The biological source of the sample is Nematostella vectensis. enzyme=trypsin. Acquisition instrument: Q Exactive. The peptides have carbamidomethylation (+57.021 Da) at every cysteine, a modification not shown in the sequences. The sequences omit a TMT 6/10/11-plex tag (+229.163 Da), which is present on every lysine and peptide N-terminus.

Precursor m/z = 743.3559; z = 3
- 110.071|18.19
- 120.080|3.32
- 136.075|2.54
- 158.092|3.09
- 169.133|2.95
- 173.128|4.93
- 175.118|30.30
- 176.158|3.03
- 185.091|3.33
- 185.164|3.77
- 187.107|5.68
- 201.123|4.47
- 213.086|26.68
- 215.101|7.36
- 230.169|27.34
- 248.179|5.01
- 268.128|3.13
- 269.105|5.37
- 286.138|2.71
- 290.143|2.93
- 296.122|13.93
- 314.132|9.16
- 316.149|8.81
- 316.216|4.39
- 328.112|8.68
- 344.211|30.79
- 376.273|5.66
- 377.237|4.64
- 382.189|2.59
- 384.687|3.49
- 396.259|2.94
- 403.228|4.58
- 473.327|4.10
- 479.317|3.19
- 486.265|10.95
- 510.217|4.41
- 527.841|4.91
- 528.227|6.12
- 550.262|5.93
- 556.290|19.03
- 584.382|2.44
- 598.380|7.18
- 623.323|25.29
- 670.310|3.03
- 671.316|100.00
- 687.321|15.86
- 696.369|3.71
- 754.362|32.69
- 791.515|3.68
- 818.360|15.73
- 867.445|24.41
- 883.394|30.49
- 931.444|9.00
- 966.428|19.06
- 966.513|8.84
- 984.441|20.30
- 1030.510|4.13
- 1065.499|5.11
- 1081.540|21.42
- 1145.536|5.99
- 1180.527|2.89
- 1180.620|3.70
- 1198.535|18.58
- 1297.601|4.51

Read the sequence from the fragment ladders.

Given a precursor m/z of 743.3559 and a charge of 3+, the neutral mass equals 2227.046 Da.

Reading the y ions from the C-terminus, with water plus a proton (19.018) as the start:
y1 175.118: +156.100 = R
y2 290.143: +115.025 = D
y3 403.228: +113.085 = L/I
y4 550.262: +147.034 = M(+15.99)
y5 687.321: +137.059 = H
y6 818.360: +131.039 = M
y7 931.444: +113.084 = L/I
y8 1030.510: +99.066 = V
y9 1145.536: +115.026 = D
Final y -> MH+: 1082.52 = an open gap

b series | from N-terminus | start H+ (1.007):
b1 344.211: +343.204 = N with the terminal +229.16
b3 556.290: +212.079 = possibly D + P
b4 671.316: +115.026 = D
b6 883.394: +212.078 = possibly D + P
b7 984.441: +101.047 = T
b9 1198.535: +214.094 = possibly D + V
b10 1297.601: +99.066 = V

b 984.441 plus y 1145.536 differs from the neutral mass plus two protons by 99.08 = V

Reading, N- to C-terminus: N[212.079]D[212.078]TVDVLMHM[+15.9949]LDR (unresolved stretches are given as masses). L = Leu or Ile.

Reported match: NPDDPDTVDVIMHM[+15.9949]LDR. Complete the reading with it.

212.079 = PD (calculated 212.080)
212.078 = PD (calculated 212.080)
Whole peptide: calculated 2227.045 Da, measured 2227.046.

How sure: high
Ion assignments: 175.118: y1, 290.143: y2, 403.228: y3, 550.262: y4, 687.321: y5, 818.360: y6, 931.444: y7, 1030.510: y8, 1145.536: y9, 344.211: b1, 556.290: b3, 671.316: b4, 883.394: b6, 984.441: b7, 1198.535: b9, 1297.601: b10, 158.092: y1-NH3, 486.265: y4-CH4SO, 623.323: y5-CH4SO, 754.362: y6-CH4SO, 867.445: y7-CH4SO, 966.513: y8-CH4SO, 1081.540: y9-CH4SO, 966.428: b7-H2O, 1065.499: b8-H2O, 1180.527: b9-H2O, 316.216: a1, 173.128: TV-CO internal, 185.091: PD-CO internal, 187.107: VD-CO internal, 201.123: TV internal, 213.086: PD internal, 215.101: VD internal, 269.105: MH internal, 296.122: PDT-H2O internal, 314.132: PDT internal, 316.149: DTV internal, 328.112: PDD internal, 382.189: IMH internal, 528.227: PDTVD internal, 110.071: immonium H, 230.169: cleaved tag